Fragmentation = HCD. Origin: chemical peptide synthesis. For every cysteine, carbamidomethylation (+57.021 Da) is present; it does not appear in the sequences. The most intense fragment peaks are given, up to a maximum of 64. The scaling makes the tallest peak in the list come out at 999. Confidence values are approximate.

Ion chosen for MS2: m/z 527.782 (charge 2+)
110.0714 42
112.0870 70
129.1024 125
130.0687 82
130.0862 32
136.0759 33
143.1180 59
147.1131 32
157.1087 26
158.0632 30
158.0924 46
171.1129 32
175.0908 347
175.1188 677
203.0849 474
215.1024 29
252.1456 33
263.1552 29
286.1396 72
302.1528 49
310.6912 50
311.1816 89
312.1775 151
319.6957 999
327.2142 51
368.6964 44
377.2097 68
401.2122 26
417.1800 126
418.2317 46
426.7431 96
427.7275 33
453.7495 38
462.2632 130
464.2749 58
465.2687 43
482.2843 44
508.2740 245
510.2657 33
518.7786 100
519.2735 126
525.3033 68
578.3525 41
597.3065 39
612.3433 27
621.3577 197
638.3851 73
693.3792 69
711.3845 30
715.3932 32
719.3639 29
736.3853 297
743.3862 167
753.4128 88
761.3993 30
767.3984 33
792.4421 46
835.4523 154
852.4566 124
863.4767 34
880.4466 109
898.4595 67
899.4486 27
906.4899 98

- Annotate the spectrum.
  175.1188: y1+; 312.1775: y2+; 525.3033: y4+; 263.1552: y4++; 638.3851: y5+; 319.6957: y5++; 753.4128: y6+; 377.2097: y6++; 426.7431: y7++; 462.2632: y8++; 203.0849: b2+; 302.1528: b3+; 417.1800: b4+; 743.3862: b7+; 880.4466: b8+; 157.1087: y1-H2O+; 158.0924: y1-NH3+; 508.2740: y4-NH3+; 621.3577: y5-NH3+; 311.1816: y5-NH3++; 736.3853: y6-NH3+; 368.6964: y6-NH3++; 835.4523: y7-NH3+; 418.2317: y7-NH3++; 906.4899: y8-NH3+; 453.7495: y8-NH3++; 175.0908: a2+; 715.3932: a7+; 852.4566: a8+; 518.7786: precursor-H2O++; 519.2735: precursor-NH3++; 143.1180: int(AV-CO); 171.1129: int(AV); 215.1024: int(VD); 286.1396: int(AVD); 327.2142: int(IGR); 464.2749: int(IGRH); 110.0714: immonium H; 112.0870: immonium R-NH3

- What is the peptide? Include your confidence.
  MAVDIGRHR
Reliability: 99%

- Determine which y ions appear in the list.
  y1, y2, y4, y5, y6, y7 and y8.